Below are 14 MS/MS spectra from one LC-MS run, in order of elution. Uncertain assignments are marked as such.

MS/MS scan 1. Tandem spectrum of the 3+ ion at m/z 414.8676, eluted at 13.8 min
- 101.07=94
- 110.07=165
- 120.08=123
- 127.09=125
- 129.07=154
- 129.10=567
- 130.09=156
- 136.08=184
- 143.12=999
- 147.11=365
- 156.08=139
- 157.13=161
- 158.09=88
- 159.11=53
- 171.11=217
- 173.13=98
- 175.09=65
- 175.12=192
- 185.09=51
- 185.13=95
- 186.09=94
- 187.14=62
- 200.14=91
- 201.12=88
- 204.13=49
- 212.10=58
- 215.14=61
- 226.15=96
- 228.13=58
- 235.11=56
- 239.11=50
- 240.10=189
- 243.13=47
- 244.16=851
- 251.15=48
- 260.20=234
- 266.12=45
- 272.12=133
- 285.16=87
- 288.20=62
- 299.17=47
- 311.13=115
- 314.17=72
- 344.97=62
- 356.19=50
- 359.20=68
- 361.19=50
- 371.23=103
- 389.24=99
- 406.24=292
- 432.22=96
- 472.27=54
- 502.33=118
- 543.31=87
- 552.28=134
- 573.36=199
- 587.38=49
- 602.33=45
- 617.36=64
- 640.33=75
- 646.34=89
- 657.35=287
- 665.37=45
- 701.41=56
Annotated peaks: 110.07 [immonium H]; 158.09 [y1-NH3]; 175.09 [a2]; 175.12 [y1]; 356.19 [y7^2+]
Call: AMAEEALHASGR
How sure: 60%

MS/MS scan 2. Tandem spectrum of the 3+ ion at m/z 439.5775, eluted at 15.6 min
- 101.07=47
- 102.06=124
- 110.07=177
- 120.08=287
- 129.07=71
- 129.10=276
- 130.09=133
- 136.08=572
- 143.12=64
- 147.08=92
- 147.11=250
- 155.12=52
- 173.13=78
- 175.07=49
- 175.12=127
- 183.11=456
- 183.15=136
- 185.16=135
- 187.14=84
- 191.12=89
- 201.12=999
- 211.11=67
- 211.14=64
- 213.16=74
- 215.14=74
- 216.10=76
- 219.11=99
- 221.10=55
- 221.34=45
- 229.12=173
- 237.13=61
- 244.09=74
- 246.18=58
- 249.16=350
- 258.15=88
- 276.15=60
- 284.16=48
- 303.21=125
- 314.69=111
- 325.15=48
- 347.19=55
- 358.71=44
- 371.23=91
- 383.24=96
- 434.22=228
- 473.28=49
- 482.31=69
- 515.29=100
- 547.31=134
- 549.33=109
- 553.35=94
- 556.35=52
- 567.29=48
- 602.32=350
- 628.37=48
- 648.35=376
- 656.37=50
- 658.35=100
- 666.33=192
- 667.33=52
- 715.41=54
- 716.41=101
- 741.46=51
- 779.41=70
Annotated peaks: 101.07 [immonium Q]; 147.08 [a2]; 175.07 [b2]; 175.12 [y1]; 244.09 [b3-H2O]; 258.15 [y4^2+]; 303.21 [y2]; 314.69 [y5^2+]; 371.23 [y6^2+]; 515.29 [y4]; 628.37 [y5]; 741.46 [y6]
Call: SSSQSVLLPDKR
How sure: 90%
PTMs: none | Elemental formula: C55H97N17O20 | Backbone bonds with an ion: 6 of 11 | Order not fixed by the main ion series: S3-V6, P9-D10

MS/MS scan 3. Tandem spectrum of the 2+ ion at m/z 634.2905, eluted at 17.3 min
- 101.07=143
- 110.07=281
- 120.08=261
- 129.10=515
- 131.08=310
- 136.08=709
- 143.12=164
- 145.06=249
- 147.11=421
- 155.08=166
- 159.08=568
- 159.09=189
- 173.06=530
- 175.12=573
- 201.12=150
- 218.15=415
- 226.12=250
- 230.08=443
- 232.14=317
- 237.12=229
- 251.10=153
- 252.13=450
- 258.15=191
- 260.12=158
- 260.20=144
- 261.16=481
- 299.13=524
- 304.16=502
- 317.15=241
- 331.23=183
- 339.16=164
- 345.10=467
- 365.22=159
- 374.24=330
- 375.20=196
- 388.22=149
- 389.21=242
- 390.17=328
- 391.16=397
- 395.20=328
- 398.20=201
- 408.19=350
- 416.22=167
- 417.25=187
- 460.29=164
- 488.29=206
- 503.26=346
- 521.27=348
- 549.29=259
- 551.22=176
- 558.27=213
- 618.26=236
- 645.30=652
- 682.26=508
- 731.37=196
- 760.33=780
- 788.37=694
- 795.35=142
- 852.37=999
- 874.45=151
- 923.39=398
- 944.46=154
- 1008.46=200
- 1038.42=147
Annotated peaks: 131.08 [a2]; 159.08 [b2]; 175.12 [y1]; 258.15 [TGV internal]; 260.12 [b3]; 299.13 [b4-H2O]; 317.15 [b4]; 398.20 [b5-H2O]; 551.22 [y4]; 618.26 [y5-CH4SO]; 682.26 [y5]; 788.37 [y7-CH4SO]; 795.35 [y6]; 852.37 [y7]; 944.46 [y9-CH4SO]; 1008.46 [y9]
Call: SATGVGIMM(ox)NDR
How sure: 95%
PTMs: oxidation on M9 | Elemental formula: C49H86N16O19S2 | Backbone bonds with an ion: 8 of 11 | Order not fixed by the main ion series: S1-A2, M9-D11

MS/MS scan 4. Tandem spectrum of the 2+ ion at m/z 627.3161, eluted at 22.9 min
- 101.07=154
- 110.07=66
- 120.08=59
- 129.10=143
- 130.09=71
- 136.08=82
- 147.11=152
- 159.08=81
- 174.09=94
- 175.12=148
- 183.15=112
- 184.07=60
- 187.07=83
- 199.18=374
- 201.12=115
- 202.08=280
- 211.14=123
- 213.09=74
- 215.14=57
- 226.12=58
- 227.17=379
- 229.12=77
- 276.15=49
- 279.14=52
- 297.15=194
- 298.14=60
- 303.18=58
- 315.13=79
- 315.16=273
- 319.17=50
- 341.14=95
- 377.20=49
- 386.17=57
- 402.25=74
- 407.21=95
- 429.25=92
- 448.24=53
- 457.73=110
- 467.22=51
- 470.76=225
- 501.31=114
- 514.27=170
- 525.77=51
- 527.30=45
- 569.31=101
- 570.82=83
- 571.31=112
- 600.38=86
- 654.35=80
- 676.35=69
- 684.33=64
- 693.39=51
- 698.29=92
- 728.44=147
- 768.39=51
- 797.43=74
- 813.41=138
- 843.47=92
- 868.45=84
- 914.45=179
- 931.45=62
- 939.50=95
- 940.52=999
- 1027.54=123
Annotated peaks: 101.07 [immonium Q]; 110.07 [immonium H]; 159.08 [a2]; 175.12 [y1]; 187.07 [b2]; 315.13 [b3]; 319.17 [y3]; 386.17 [b4]; 525.77 [y10-NH3^2+]; 569.31 [y5]; 684.33 [y6]; 797.43 [y7]; 868.45 [y8]; 939.50 [y9]
Call: DAQAALDHLSGR
How sure: 90%
PTMs: none | Elemental formula: C51H84N18O19 | Backbone bonds with an ion: 8 of 11 | Order not fixed by the main ion series: D1-A2, H8-L9, S10-G11
Another precursor seems to contribute: LLLTHDIATEK/2 at m/z 627.36, with 147.11 [y1]; 227.17 [b2]; 276.15 [y2]; 377.20 [y3]; 448.24 [y4]; 676.35 [y6]; 693.39 [b6]; 813.41 [y7]; 914.45 [y8]; 1027.54 [y9]

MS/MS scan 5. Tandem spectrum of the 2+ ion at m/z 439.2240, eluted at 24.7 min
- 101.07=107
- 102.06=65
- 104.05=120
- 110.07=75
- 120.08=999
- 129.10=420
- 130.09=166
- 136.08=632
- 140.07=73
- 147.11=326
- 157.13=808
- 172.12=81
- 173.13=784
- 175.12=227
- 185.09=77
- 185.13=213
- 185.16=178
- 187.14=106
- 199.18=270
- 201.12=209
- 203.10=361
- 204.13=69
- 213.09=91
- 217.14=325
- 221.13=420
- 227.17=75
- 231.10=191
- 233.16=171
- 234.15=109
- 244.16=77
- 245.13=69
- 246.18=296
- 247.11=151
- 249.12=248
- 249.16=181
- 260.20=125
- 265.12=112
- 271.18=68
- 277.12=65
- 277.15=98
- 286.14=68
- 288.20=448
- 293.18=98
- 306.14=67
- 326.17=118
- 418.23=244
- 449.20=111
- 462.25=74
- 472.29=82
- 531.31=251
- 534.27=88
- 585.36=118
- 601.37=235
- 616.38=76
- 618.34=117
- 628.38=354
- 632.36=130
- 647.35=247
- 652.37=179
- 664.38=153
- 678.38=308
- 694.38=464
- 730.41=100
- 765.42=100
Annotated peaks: 102.06 [immonium E]; 104.05 [immonium M]; 175.12 [y1]; 203.10 [a2]; 213.09 [b2-H2O]; 231.10 [b2]; 271.18 [y2-NH3]; 288.20 [y2]; 326.17 [b3-H2O]; 534.27 [y4]; 647.35 [y5]
Call: TELMDLR
How sure: 90%
PTMs: none | Elemental formula: C36H64N10O13S | Backbone bonds with an ion: 4 of 6 | Protein's organism: Arabidopsis thaliana | Order not fixed by the main ion series: T1-E2, M4-D5

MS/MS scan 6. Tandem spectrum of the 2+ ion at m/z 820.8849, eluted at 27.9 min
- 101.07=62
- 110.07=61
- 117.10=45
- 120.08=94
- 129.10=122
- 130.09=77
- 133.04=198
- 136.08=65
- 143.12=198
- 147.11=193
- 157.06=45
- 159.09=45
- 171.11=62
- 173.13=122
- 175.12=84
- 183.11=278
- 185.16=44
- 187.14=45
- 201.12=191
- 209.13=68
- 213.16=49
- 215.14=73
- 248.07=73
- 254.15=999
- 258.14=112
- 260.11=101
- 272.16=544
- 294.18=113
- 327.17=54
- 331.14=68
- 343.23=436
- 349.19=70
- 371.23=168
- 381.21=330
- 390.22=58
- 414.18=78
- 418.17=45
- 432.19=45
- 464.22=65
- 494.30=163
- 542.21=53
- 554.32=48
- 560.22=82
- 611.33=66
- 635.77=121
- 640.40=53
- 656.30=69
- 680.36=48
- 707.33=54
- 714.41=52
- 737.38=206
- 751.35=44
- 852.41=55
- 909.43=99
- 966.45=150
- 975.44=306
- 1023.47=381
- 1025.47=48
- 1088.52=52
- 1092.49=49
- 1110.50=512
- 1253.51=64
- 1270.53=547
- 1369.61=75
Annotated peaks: 120.08 [immonium F]; 129.10 [y1-H2O]; 130.09 [y1-NH3]; 133.04 [immonium C(cam)]; 143.12 [AV-CO internal]; 147.11 [y1]; 171.11 [AV internal]; 173.13 [a2]; 183.11 [b2-H2O]; 201.12 [b2]; 248.07 [C(cam)S internal]; 254.15 [b3-H2O]; 258.14 [SAV internal]; 260.11 [VC(cam) internal]; 272.16 [b3]; 294.18 [y2]; 331.14 [AVC(cam) internal]; 343.23 [a4]; 371.23 [b4]; 381.21 [y3]; 418.17 [SAVC(cam) internal]; 494.30 [y4]; 635.77 [y13^2+]; 680.36 [y6]; 737.38 [y7]; 852.41 [y8]; 909.43 [y9]; 966.45 [y10]; 1023.47 [y11]; 1092.49 [y12-H2O]; 1110.50 [y12]; 1253.51 [y13-NH3]; 1270.53 [y13]; 1369.61 [y14]
Call: LSAVC(cam)SGGGDGGEISFK
How sure: 99%
PTMs: carbamidomethylation on C5 | Elemental formula: C68H109N19O26S | Backbone bonds with an ion: 14 of 16 | Order not fixed by the main ion series: L1-S2, G12-E13

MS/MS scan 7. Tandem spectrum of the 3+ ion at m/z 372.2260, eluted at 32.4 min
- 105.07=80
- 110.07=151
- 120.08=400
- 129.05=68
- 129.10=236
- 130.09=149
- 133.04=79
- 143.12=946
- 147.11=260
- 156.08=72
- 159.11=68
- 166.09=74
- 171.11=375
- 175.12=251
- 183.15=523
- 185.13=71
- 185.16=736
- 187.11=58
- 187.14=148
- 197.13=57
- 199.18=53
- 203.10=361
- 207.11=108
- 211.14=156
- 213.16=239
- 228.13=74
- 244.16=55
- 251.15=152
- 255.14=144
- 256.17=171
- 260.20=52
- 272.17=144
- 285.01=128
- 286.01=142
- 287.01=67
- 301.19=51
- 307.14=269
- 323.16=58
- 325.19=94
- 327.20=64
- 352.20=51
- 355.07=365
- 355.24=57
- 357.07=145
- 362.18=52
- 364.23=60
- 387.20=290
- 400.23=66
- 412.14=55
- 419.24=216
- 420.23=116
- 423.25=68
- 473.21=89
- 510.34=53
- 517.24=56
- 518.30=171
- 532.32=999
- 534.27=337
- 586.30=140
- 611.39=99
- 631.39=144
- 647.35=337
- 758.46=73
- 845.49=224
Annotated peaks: 110.07 [immonium H]; 120.08 [immonium F]; 129.10 [y1-H2O]; 130.09 [y1-NH3]; 143.12 [a2]; 147.11 [y1]; 171.11 [b2]; 187.14 [y3^2+]; 260.20 [y2]; 352.20 [THI internal]; 364.23 [HII internal]; 423.25 [y7^2+]; 473.21 [SFTH internal]; 510.34 [y4]; 611.39 [y5]; 758.46 [y6]; 845.49 [y7]
Call: VAVSFTHIIK
How sure: 99%
PTMs: none | Elemental formula: C53H87N13O13 | Backbone bonds with an ion: 8 of 9 | Order not fixed by the main ion series: V1-A2

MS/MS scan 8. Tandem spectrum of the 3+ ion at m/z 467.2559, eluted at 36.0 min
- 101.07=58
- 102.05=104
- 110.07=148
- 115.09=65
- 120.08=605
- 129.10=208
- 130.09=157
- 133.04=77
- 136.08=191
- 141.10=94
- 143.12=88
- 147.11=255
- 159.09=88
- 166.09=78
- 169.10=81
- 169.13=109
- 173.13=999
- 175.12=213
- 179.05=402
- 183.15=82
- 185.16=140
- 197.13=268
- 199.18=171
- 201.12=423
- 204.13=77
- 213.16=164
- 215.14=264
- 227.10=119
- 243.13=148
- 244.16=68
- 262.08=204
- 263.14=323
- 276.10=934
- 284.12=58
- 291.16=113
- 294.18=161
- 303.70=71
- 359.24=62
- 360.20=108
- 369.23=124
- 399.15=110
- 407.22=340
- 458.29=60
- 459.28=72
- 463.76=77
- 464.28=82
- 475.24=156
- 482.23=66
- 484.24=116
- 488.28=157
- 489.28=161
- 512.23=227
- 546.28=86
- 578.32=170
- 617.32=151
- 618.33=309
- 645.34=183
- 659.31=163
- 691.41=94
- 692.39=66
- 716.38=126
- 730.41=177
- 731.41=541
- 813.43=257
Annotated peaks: 110.07 [immonium H]; 136.08 [immonium Y]; 175.12 [y1]; 262.08 [b3]; 407.22 [y7^2+]; 463.76 [y8^2+]; 475.24 [y3]; 645.34 [y5]; 691.41 [b8-CH4SO]; 716.38 [y6]; 813.43 [y7]
Call: GGM(ox)IVLPAGIYHR
How sure: 99%
PTMs: oxidation on M3 | Elemental formula: C63H102N18O16S | Backbone bonds with an ion: 7 of 12 | Order not fixed by the main ion series: G1-M3, I4-V5, G9-I10, Y11-H12

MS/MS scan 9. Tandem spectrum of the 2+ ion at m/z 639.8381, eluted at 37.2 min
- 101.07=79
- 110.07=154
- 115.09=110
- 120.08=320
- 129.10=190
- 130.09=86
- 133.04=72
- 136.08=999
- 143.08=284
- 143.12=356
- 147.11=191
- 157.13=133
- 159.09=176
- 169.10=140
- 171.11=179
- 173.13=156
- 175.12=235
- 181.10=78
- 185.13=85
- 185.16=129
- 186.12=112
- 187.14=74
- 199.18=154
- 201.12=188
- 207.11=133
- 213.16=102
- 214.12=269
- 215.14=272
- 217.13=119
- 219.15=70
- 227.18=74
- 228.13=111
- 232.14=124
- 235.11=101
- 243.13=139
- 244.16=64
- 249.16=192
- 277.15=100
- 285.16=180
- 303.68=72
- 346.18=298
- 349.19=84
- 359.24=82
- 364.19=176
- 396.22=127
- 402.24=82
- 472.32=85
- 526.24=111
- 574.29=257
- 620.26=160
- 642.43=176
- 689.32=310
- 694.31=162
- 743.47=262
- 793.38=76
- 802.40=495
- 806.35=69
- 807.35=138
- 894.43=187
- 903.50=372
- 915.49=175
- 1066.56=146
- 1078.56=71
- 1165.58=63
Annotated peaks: 136.08 [immonium Y]; 173.13 [a2]; 175.12 [y1]; 201.12 [b2]; 346.18 [b3-H2O]; 364.19 [b3]; 402.24 [y3]; 574.29 [y5]; 689.32 [y6]; 802.40 [y7]; 915.49 [y8]; 1078.56 [y9]; 1165.58 [y10]
Call: LSYILDGDNLR
How sure: 99%
PTMs: none | Elemental formula: C56H91N15O19 | Backbone bonds with an ion: 8 of 10 | Order not fixed by the main ion series: G7-D8, N9-L10

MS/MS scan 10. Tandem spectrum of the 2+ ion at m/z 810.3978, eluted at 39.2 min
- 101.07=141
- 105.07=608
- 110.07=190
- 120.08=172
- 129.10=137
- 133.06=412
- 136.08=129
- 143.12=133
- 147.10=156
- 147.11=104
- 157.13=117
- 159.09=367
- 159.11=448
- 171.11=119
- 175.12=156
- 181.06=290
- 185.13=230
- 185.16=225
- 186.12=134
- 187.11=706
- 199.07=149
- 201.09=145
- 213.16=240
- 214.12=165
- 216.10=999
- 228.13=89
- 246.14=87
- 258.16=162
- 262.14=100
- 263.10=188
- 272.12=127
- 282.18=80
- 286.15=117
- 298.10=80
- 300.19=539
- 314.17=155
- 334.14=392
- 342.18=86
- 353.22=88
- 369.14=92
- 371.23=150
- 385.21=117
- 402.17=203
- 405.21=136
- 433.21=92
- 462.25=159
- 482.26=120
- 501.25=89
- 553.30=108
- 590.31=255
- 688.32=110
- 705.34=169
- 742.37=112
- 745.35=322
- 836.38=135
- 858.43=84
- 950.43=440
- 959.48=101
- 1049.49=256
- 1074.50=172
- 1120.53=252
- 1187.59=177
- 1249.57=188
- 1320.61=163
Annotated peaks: 129.10 [y1-H2O]; 147.11 [y1]; 159.11 [a2]; 187.11 [b2]; 216.10 [GAS internal]; 262.14 [y2]; 272.12 [AEA internal]; 282.18 [b3-H2O]; 300.19 [b3]; 314.17 [LAE internal]; 353.22 [b4-H2O]; 371.23 [b4]; 385.21 [LAEA internal]; 462.25 [y4]; 482.26 [b5-H2O]; 553.30 [b6-H2O]; 590.31 [y6]; 705.34 [y7]; 836.38 [y8]; 950.43 [y9]; 1049.49 [y10]; 1120.53 [y11]; 1249.57 [y12]; 1320.61 [y13]
Call: SVLAEAVNMDGASLDK
How sure: 99%
PTMs: none | Elemental formula: C67H114N18O26S | Backbone bonds with an ion: 12 of 15 | Order not fixed by the main ion series: S1-V2, G11-A12, S13-L14

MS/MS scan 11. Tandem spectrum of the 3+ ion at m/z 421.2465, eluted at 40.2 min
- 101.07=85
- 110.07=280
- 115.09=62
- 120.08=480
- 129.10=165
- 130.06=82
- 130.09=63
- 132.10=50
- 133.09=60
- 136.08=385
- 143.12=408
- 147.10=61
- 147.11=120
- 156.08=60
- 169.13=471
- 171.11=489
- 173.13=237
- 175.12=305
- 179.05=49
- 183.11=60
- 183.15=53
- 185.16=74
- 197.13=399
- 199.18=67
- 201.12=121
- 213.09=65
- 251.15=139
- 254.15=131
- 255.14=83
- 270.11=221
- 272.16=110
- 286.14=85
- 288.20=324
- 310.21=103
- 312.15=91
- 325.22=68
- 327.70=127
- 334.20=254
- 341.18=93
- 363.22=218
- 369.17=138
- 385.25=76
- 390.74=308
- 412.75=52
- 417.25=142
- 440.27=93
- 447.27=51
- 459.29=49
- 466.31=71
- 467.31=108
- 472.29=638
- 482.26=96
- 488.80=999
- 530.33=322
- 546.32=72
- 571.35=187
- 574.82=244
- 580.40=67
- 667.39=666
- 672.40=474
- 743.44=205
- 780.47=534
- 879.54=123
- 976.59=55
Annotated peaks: 110.07 [immonium H]; 143.12 [a2]; 169.13 [PV-CO internal]; 171.11 [b2]; 175.12 [y1]; 197.13 [PV internal]; 213.09 [DP internal]; 251.15 [LH internal]; 270.11 [GDP internal]; 286.14 [b3]; 288.20 [y2]; 310.21 [PVL internal]; 312.15 [DPV internal]; 334.20 [y5^2+]; 369.17 [GDPV internal]; 390.74 [y6^2+]; 417.25 [y3]; 440.27 [y7^2+]; 447.27 [PVLH internal]; 482.26 [b5]; 488.80 [y8^2+]; 530.33 [y4]; 546.32 [y9^2+]; 574.82 [y10^2+]; 667.39 [y5]; 780.47 [y6]; 879.54 [y7]; 976.59 [y8]
Call: IGDPVLHIELR
How sure: 99%
PTMs: none | Elemental formula: C57H96N16O16 | Backbone bonds with an ion: 10 of 10 | Order not fixed by the main ion series: none

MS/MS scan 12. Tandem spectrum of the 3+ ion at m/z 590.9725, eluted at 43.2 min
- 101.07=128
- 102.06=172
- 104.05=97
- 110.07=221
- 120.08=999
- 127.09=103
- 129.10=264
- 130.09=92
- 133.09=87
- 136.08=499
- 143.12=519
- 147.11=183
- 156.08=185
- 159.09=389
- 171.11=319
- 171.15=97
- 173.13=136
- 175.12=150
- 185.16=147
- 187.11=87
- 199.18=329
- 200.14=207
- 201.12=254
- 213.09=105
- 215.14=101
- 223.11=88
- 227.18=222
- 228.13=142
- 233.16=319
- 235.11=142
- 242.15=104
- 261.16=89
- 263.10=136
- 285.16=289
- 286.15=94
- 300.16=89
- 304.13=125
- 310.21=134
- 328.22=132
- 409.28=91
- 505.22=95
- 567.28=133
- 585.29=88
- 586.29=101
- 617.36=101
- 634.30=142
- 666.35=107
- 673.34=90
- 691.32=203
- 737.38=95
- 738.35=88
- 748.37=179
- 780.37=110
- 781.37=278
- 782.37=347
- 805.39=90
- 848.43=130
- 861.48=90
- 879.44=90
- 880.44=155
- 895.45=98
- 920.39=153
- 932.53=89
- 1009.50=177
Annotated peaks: 101.07 [immonium Q]; 102.06 [immonium E]; 129.10 [y1-H2O]; 130.09 [y1-NH3]; 143.12 [a2]; 147.11 [y1]; 159.09 [immonium W]; 171.11 [b2]; 505.22 [y5]; 585.29 [prec-NH3^3+]; 691.32 [y7]; 848.43 [b8-H2O]
Call: AVWGPLNQTIVSGGEDK
How sure: 90%
PTMs: none | Elemental formula: C78H123N21O26 | Backbone bonds with an ion: 4 of 16 | Order not fixed by the main ion series: A1-V2, W3-I10, V11-S12, G13-D16

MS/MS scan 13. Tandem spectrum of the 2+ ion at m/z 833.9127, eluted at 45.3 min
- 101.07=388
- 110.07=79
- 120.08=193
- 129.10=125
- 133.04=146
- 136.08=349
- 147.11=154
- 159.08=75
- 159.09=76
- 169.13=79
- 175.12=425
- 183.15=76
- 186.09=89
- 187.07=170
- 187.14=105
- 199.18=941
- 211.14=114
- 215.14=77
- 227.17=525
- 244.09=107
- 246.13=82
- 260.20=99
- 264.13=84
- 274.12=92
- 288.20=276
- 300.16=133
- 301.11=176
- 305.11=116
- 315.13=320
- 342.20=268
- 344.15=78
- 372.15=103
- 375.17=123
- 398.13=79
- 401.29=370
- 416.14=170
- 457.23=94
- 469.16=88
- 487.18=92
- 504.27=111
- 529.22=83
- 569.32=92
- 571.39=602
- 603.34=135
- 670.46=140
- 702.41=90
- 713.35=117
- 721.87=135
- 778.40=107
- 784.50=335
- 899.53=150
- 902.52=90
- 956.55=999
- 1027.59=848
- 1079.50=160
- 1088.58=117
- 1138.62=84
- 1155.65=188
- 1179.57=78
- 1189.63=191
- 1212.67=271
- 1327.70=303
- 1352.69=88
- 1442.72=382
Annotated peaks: 101.07 [immonium Q]; 129.10 [y1-H2O]; 136.08 [immonium Y]; 147.11 [y1]; 159.08 [a2]; 187.07 [b2]; 260.20 [y2]; 315.13 [b3]; 504.27 [y4]; 603.34 [y5]; 702.41 [y6]; 902.52 [y8]; 1088.58 [y10]; 1189.63 [y11]; 1352.69 [y12]
Call: ADQYTDASLVVDELK
How sure: 99%
PTMs: none | Elemental formula: C72H115N17O28 | Backbone bonds with an ion: 10 of 14 | Order not fixed by the main ion series: A1-D2, D6-A7, S8-L9, D12-E13

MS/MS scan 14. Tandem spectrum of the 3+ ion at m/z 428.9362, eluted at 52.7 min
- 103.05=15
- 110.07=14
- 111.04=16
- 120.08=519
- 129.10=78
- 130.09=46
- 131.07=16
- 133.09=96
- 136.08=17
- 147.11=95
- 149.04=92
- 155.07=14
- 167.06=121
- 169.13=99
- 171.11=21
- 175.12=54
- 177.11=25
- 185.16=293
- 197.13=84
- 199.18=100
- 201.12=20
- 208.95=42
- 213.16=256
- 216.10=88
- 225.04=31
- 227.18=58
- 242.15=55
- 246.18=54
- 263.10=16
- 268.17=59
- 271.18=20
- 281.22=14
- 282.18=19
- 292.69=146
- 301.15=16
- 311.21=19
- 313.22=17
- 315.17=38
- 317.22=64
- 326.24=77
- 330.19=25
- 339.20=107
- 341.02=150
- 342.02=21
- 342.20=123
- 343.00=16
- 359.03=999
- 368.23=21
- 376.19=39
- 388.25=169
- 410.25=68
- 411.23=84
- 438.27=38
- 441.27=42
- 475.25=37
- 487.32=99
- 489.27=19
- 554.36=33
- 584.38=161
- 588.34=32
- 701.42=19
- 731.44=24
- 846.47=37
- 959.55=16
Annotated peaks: 120.08 [immonium F]; 129.10 [y1-H2O]; 130.09 [y1-NH3]; 147.11 [y1]; 185.16 [a2]; 213.16 [b2]; 242.15 [VAA internal]; 246.18 [y2]; 268.17 [PVA internal]; 292.69 [y6^2+]; 317.22 [y3]; 326.24 [b3]; 339.20 [PVAA internal]; 342.20 [LLD internal]; 376.19 [LDF internal]; 388.25 [y4]; 438.27 [PVAAV internal]; 441.27 [VLLD internal]; 487.32 [y5]; 489.27 [LLDF internal]; 554.36 [b5]; 584.38 [y6]; 701.42 [b6]; 731.44 [y7]; 846.47 [y8]; 959.55 [y9]
Call: IVLLDFPVAAVK
How sure: 99%
PTMs: none | Elemental formula: C63H105N13O15 | Backbone bonds with an ion: 10 of 11 | Order not fixed by the main ion series: I1-V2

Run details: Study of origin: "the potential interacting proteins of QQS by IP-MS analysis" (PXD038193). Organism of origin: Arabidopsis thaliana. Conditions of this sample: material: anthers; time: flower stage 12-15; genotype: wild type; extract: anti-FLAG immunoprecipitation. The protease here was trypsin. Instrument: LTQ; fragmentation: HCD.